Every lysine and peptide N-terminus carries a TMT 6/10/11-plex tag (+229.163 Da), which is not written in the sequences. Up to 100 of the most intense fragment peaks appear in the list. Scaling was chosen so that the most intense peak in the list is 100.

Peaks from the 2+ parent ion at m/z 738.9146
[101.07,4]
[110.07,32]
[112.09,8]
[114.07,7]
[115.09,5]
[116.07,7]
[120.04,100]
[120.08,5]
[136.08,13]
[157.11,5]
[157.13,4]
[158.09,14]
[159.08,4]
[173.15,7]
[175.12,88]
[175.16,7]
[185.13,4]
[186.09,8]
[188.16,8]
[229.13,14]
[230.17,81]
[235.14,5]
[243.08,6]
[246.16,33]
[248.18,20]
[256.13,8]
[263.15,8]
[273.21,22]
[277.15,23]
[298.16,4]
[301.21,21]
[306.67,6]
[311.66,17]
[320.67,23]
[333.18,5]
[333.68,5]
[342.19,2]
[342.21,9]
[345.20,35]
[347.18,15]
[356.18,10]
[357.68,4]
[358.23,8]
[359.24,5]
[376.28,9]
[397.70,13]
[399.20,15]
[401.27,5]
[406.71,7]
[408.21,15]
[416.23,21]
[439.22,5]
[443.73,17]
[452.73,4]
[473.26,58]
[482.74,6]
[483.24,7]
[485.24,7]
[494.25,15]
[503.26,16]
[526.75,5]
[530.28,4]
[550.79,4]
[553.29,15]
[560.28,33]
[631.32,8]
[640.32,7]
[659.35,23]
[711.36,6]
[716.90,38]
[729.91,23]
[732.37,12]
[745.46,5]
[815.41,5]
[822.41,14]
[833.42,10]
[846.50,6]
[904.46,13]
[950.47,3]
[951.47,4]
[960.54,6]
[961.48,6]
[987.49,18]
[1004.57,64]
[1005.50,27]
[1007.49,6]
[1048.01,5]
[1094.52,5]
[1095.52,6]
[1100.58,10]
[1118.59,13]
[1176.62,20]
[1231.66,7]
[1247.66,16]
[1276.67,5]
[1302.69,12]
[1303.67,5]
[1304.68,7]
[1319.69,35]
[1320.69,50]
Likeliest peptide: AGDGTTTATILAR
P(correct): 99%
Calculated monoisotopic mass: 1475.8147 Da | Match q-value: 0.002 | From protein: Hsp60 (Q27723) | Protein's organism: Plasmodium falciparum | Measured neutral mass: 1475.815 Da | Order not shown by the fragments: none
Matched peaks:
| m/z | ion |
|---|---|
| 112.09 | imm R-NH3 |
| 157.11 | y1-H2O |
| 158.09 | y1-NH3 |
| 175.12 | y1 |
| 229.13 | y2-NH3 |
| 230.17 | cleaved tag |
| 246.16 | y2 |
| 273.21 | a1 |
| 301.21 | b1 |
| 342.21 | y3-NH3 |
| 358.23 | b2 |
| 359.24 | y3 |
| 473.26 | b3 |
| 530.28 | b4 |
| 631.32 | b5 |
| 729.91 | p-H2O^2 |
| 732.37 | b6 |
| 745.46 | y7 |
| 815.41 | b7-H2O |
| 833.42 | b7 |
| 846.50 | y8 |
| 904.46 | b8 |
| 987.49 | b9-H2O |
| 1004.57 | y10 |
| 1005.50 | b9 |
| 1100.58 | b10-H2O |
| 1118.59 | b10 |
| 1176.62 | y12 |
| 1231.66 | b11 |

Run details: Species of origin: Plasmodium falciparum. Sample conditions: material: schizont-infected erythrocytes; genotype: PfAIP-2xFKBP-GFP with mCherry-FRB-BirA* ligase; extract: streptavidin enrichment of biotinylated proteins; method: TMT labelling, nanoLC-MS/MS Q Exactive Plus, positive DDA; mixed samples: rapalog-treated and untreated. Digestion of the proteins employed trypsin.